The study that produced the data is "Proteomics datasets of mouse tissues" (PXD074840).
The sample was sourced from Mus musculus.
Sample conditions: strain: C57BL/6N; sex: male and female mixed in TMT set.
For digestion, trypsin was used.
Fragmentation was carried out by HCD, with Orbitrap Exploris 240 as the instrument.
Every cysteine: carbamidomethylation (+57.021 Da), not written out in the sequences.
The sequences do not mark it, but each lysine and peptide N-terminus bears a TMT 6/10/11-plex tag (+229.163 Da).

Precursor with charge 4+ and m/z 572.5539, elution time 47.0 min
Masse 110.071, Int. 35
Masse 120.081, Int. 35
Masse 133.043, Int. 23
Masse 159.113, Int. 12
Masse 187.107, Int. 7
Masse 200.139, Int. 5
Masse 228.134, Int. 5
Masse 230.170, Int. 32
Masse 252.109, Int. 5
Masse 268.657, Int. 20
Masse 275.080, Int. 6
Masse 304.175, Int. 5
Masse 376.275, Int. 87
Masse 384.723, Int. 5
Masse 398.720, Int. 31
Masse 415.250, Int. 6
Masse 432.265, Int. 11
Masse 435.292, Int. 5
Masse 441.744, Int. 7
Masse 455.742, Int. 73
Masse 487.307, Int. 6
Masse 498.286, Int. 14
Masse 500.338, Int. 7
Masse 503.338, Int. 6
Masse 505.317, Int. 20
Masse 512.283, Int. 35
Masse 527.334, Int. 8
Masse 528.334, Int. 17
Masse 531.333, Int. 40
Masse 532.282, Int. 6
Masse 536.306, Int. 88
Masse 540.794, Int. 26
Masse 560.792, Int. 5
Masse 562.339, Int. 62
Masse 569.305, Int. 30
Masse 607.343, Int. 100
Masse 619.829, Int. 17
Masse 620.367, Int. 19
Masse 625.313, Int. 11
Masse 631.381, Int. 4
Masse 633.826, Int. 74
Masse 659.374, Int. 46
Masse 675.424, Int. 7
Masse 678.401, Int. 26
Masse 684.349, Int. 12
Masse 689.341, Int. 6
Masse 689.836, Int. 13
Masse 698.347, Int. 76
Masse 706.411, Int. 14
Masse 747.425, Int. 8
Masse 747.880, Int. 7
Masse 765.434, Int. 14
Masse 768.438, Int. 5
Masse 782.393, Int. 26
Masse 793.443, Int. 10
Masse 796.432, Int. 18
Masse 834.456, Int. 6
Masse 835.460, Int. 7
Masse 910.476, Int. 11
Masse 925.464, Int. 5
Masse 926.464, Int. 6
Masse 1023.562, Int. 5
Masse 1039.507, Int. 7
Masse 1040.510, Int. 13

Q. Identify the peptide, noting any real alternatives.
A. ANLMHNLGGEEVSVACK (confidence 0.99)

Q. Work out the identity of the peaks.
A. 110.071 -> H immonium, 133.043 -> C(cam) immonium, 159.113 -> internal-VS-CO, 187.107 -> internal-VS, 200.139 -> internal-NL-CO, 228.134 -> internal-NL, 230.170 -> tag ion, 252.109 -> internal-HN, 268.657 -> y2++, 304.175 -> y3++, 376.275 -> y1, 398.720 -> b5++, 415.250 -> b2, 455.742 -> b6++, 500.338 -> a3, 512.283 -> b7++, 528.334 -> b3, 532.282 -> b8-NH3++, 536.306 -> y2, 540.794 -> b8++, 560.792 -> b9-NH3++, 569.305 -> b9++, 607.343 -> y3, 625.313 -> b10-NH3++, 631.381 -> a4, 633.826 -> b10++, 659.374 -> b4, 689.341 -> b11-H2O++, 689.836 -> b11-NH3++, 698.347 -> b11++, 706.411 -> y4, 747.880 -> b12++, 768.438 -> a5, 782.393 -> b13-H2O++, 793.443 -> y5, 796.432 -> b5, 910.476 -> b6, 1023.562 -> b7
Likely also present: TTVFSCNLGEK, 3+, precursor 571.98. Ions: 432.265 -> b2, 505.317 -> y2, 531.333 -> b3, 562.339 -> y3, 675.424 -> y4, 678.401 -> b4, 765.434 -> b5, 925.464 -> b6, 1039.507 -> b7